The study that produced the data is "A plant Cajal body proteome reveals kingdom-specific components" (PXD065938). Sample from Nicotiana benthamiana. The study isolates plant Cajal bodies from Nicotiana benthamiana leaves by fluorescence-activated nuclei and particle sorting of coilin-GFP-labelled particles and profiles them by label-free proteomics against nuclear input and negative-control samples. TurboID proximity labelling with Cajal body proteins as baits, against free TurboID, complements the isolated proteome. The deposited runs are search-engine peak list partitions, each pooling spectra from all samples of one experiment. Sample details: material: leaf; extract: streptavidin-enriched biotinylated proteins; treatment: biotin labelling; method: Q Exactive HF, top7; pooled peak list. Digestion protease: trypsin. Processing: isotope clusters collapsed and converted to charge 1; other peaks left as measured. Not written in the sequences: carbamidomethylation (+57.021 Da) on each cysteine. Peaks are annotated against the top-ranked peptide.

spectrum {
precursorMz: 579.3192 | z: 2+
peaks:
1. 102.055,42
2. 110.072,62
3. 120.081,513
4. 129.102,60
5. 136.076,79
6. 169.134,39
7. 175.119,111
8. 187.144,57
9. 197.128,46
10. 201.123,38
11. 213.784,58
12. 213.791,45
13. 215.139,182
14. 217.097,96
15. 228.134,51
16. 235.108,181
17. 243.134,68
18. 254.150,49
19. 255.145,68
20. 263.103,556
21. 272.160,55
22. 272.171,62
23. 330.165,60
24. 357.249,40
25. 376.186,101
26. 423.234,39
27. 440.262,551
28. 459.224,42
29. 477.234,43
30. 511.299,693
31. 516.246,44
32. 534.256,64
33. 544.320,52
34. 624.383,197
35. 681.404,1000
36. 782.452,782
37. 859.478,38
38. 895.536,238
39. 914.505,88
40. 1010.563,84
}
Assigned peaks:
| m/z | ion |
|---|---|
| 175.12 | y1 +R |
| 272.17 | y2 +P |
| 440.26 | y4 +PA |
| 511.30 | y5 +A |
| 624.38 | y6 +I |
| 681.40 | y7 +G |
| 782.45 | y8 +T |
| 895.54 | y9 +L |
| 1010.56 | y10 +D |
| 263.10 | b2 +FD |
| 376.19 | b3 +L |
| 477.23 | b4 +T |
| 534.26 | b5 +G |
| 255.15 | y2-NH3 |
| 423.23 | y4-NH3 |
| 459.22 | b4-H2O |
| 516.25 | b5-H2O |
| 235.11 | a2 |
| 187.14 | int(LT-CO) |
| 197.13 | int(LT-H2O) |
| 215.14 | int(LT) |
| 254.15 | int(LTG-H2O) |
| 272.16 | int(LTG) |
| 330.17 | int(DLT) |
| 120.08 | imm(F) |
Match: FDLTGIAPAPR - 99%
Mods: none
Elemental formula: C53H84N14O15
Monoisotopic mass: 1156.6241 Da
Mass error: -0.2 ppm
Explained intensity: 87%
Cleavages seen: 9 of 10
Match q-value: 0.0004